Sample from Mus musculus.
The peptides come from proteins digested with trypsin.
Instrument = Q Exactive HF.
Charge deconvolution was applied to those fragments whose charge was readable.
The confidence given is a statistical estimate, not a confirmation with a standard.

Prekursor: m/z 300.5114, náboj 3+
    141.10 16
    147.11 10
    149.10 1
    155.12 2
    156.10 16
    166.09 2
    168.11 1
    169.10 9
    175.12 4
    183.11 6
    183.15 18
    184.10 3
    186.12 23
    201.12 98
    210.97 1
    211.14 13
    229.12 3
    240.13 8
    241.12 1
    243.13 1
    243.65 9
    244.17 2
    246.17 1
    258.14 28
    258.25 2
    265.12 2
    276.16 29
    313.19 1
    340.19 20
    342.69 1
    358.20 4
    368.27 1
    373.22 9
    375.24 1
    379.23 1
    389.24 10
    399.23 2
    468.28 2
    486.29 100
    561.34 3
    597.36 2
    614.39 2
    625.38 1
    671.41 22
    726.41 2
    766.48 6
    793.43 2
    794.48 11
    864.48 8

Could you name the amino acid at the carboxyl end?
K (lysine).

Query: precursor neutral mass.
By the relation M = (m/z − 1.00728) × 3, M is 898.512 Da.

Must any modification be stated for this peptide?
No, nothing to report.

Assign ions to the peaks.
m/z 486.29: y4
m/z 201.12: a2
m/z 276.16: y2
m/z 258.14: a3
m/z 186.12: internal-GK
m/z 671.41: y6
m/z 340.19: internal-PIE
m/z 183.15: internal-PI-CO
m/z 211.14: internal-PI
m/z 147.11: y1
m/z 389.24: y3
m/z 243.65: y4^2+
m/z 766.48: y7-H2O
m/z 229.12: b2
m/z 468.28: y4-H2O
m/z 597.36: y5-NH3
m/z 614.39: y5
m/z 243.13: internal-IE

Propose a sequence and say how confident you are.
DIGKPIEK
Conf.: almost certain

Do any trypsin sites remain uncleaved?
Zero.

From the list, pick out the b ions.
b2.